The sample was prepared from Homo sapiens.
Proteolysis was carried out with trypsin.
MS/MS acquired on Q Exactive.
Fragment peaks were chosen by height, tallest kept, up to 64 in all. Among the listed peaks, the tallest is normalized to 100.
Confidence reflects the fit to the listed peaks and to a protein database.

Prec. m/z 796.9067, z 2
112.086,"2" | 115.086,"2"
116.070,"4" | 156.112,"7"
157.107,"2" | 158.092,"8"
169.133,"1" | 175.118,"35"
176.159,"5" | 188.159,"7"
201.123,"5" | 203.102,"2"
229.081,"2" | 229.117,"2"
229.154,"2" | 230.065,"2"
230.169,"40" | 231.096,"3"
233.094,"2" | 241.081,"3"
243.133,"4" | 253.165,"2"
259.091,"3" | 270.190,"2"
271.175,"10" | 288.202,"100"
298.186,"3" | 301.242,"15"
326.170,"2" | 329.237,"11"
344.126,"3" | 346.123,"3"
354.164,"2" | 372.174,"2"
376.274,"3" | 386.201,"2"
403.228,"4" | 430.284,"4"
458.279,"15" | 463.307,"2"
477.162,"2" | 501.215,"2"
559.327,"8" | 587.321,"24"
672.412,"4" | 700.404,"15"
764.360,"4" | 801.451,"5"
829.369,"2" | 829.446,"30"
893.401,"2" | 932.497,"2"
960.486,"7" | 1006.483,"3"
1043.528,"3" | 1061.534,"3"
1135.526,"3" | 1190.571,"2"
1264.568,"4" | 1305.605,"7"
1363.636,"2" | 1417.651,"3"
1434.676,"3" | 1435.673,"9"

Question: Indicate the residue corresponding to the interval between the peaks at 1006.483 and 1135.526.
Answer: For a gap of 129.043, the match is glutamate (E), with residue mass 129.043.

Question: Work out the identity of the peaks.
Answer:
112.086,immonium R-NH3
157.107,y1-H2O
158.092,y1-NH3
175.118,y1
201.123,internal DI-CO
203.102,internal TE-CO
229.117,internal DI
230.169,tag ion
231.096,internal TE
233.094,internal MT
241.081,internal EE-H2O
243.133,internal EL
259.091,internal EE
270.190,y2-H2O
271.175,y2-NH3
288.202,y2
301.242,a1
329.237,b1
346.123,internal TED
354.164,internal EEL-H2O
372.174,internal EEL
386.201,y3-NH3
403.228,y3
430.284,a2
458.279,b2
477.162,internal MTED
501.215,internal EELE
559.327,a3
587.321,b3
672.412,a4
700.404,b4
764.360,y6
801.451,a5
829.446,b5
893.401,y7
932.497,a6
960.486,b6
1006.483,y8
1043.528,b7-H2O
1061.534,b7
1135.526,y9
1190.571,b8
1264.568,y10
1305.605,b9

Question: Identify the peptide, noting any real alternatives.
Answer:
1) (tmt)-VEELEMTEDIR (confidence 0.99)